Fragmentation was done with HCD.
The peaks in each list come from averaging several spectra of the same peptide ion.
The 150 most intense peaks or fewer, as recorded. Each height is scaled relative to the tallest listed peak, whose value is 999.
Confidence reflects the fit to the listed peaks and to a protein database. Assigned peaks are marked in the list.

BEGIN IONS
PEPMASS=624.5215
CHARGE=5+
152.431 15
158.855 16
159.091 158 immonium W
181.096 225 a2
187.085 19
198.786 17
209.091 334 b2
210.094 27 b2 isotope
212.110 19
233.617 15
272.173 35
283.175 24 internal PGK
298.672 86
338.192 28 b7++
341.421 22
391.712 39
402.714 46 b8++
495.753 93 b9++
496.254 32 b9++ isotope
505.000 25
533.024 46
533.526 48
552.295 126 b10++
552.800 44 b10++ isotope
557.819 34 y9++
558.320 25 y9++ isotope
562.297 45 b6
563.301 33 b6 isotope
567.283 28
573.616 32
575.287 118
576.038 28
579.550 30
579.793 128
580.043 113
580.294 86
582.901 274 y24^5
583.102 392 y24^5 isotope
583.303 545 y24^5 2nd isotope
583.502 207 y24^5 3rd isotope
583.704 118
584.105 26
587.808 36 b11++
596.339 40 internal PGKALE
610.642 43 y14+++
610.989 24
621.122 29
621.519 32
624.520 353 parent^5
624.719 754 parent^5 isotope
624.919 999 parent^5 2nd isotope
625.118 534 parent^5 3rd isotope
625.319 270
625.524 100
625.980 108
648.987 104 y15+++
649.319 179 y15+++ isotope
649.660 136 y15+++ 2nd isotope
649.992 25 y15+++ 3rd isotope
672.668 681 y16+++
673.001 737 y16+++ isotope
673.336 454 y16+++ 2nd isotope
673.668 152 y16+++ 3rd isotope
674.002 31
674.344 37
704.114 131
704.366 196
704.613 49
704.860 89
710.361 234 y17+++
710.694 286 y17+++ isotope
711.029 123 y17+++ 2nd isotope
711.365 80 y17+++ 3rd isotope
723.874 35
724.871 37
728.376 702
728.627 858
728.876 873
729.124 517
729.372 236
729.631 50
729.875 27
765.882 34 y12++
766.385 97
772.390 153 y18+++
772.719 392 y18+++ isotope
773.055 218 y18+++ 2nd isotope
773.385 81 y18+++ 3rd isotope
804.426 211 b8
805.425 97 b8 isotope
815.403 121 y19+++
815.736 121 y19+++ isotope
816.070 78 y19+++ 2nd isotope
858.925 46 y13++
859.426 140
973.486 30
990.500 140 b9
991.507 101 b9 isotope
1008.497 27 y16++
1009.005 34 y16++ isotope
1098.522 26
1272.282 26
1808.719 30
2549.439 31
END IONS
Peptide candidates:
- Q[-17.0265]PPGKALEWLADIWWDDKKHYNPSLK (0.90)
Modified residues: cyclisation to pyroglutamate on Q1
Molecular formula: C148H212N36O39
Explained intensity: 64%
Order not shown by the fragments: Q1-P2, P3-A6, W15-D17, K18-K26